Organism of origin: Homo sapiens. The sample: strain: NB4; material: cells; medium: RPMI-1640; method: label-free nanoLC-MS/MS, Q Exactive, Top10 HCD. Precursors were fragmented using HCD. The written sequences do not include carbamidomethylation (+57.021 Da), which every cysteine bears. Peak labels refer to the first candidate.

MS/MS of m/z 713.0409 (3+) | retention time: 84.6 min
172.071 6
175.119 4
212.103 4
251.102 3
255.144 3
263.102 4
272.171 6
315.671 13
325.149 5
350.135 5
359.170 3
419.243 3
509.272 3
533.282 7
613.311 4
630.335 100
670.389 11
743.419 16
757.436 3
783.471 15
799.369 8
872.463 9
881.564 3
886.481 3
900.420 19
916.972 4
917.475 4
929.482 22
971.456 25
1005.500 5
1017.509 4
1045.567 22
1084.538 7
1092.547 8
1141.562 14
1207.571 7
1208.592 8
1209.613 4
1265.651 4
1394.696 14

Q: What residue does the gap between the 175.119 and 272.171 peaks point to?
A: Gap of 97.052 observed, consistent with residue mass 97.053 for proline (P).

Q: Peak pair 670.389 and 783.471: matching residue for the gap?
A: Difference 113.082, in line with leucine or isoleucine (L/I) (residue mass 113.084).

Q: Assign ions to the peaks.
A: 175.119 y1 +R, 272.171 y2 +P, 419.243 y3 +F, 533.282 y4 +N, 630.335 y5 +P, 315.671 y5^2, 743.419 y6 +I, 872.463 y7 +E, 929.482 y8 +G, 1092.547 y9 +Y, 1207.571 y10 +D, 670.389 b6, 783.471 b7 +I, 1045.567 b9 +FD, 1265.651 b11 +YG, 1394.696 b12 +E, 255.144 y2-NH3, 613.311 y5-NH3, 212.103 int PN, 263.102 int FD, 350.135 int YGE, 359.170 int PNF

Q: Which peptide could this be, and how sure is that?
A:
  KLTQAQIFDYGEIPNFPR - high, 99%
Another precursor seems to contribute: GNLGLATSFFNER, charge 2, m/z 713.36; its peaks: 172.071 b2, 799.369 y6, 900.420 y7, 971.456 y8, 1084.538 y9, 1141.562 y10